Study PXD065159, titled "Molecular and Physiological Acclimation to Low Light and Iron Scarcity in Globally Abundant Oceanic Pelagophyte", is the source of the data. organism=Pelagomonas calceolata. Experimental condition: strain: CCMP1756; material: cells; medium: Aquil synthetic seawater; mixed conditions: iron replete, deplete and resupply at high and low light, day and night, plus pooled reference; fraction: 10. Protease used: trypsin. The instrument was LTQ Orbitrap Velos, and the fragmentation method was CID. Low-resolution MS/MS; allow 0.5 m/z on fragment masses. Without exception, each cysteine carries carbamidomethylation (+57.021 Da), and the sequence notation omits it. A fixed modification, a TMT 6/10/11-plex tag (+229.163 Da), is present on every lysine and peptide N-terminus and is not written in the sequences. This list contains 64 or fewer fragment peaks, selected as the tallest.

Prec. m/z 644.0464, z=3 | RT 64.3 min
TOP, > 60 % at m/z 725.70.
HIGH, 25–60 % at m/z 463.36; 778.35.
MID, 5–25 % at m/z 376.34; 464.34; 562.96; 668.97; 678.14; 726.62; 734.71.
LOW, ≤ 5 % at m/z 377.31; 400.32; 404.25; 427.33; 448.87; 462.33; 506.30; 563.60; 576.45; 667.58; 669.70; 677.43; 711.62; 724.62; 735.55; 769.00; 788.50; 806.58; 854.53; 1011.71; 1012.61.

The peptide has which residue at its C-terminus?
Lysine (K)

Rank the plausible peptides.
AVPGISAADLETISK [0.99]

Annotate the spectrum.
376.34 y1, 377.31 y1 isotope, 400.32 b2, 463.36 y2, 464.34 y2 isotope, 506.30 b9++, 562.96 b10++, 576.45 y3, 667.58 b5, 668.97 b12-H2O++, 677.43 y4, 678.14 b12++, 725.70 b13-H2O++, 734.71 b13++, 769.00 b14-H2O++, 778.35 b14++, 806.58 y5, 1011.71 b9, 1012.61 b9 isotope

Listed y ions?
y1, y2, y3, y4 and y5.

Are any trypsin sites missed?
No site was missed.

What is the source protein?
Cyanate lyase C-terminal domain-containing protein (PCAL00307_LOCUS7140, A0A7S3ZS37), residues 88 to 102.

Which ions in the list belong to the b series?
b2, b5, b9, b10, b12, b13 and b14.